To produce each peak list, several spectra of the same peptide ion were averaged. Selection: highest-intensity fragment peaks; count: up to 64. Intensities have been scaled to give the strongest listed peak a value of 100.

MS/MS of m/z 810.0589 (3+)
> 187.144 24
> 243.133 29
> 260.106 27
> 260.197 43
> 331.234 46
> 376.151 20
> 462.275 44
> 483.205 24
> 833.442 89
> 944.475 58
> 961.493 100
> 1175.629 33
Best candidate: EKSDLEMQYETLQEELMALK
Match confidence: good
Lower-ranked matches: n/a
Mods: none | Formula: C104H170N24O38S2 | Bonds covered: 6 of 19 | Source protein: Keratin, type I cytoskeletal 9 (KRT9, P35527) | Protein positions: 270-289 | Species: Homo sapiens | Stretches of unproven order: E1-E10, T11-L12, E14-L16, L19-K20
Ions assigned: 243.133 int(LE), 260.106 int(MQ), 260.197 y2, 331.234 y3, 462.275 y4, 833.442 y7, 944.475 y8-NH3, 961.493 y8, 1175.629 y10

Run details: Taxonomy: Homo sapiens. Fragment ions were generated by HCD.